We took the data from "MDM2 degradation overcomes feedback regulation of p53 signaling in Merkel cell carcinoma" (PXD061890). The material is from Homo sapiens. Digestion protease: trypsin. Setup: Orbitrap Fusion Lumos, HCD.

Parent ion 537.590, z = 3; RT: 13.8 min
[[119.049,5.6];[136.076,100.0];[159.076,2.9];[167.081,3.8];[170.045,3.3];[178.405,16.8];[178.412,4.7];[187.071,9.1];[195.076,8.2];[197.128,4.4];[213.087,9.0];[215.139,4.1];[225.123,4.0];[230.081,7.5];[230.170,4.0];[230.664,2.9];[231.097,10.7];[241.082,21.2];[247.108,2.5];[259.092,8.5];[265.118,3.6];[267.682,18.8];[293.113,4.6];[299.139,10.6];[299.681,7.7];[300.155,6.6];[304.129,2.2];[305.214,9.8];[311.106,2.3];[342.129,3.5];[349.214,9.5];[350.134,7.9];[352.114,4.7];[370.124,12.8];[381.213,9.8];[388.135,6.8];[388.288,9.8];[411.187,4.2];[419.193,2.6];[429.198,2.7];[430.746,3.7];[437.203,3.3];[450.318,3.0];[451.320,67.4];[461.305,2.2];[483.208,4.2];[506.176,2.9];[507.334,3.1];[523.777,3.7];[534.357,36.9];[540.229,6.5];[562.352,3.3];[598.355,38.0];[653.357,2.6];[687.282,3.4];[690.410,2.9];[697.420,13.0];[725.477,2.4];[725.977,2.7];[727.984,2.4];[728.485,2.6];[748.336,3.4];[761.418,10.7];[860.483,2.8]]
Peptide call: EEELGEYYM(+15.99)K(+304.21)
Confidence in the match: high
PTMs: oxidation on M9 and a TMTpro tag on K10; Elemental formula: C65[13C]7H108N12[15N]2O25S; From protein: Transcription elongation factor SPT5 (SUPT5H, O00267); Neutral mass: 1609.748 Da
Matched peaks:
  136.076 imm. Y
  159.076 internal GE-CO
  187.071 internal GE
  231.097 a2+
  241.082 b2-H2O+
  259.092 b2+
  265.118 internal EY-CO
  267.682 y2-CH4SO++
  293.113 internal EY
  299.681 y2++
  300.155 internal ELG
  305.214 whole tag
  311.106 internal YM(+15.99)
  349.214 y3-CH4SO++
  350.134 internal GEY
  370.124 b3-H2O+
  381.213 y3++
  388.135 b3+
  429.198 internal EELG
  451.320 y1+
  483.208 b4-H2O+
  534.357 y2-CH4SO+
  540.229 b5-H2O+
  598.355 y2+
  687.282 b6+
  697.420 y3-CH4SO+
  761.418 y3+
  860.483 y4-CH4SO+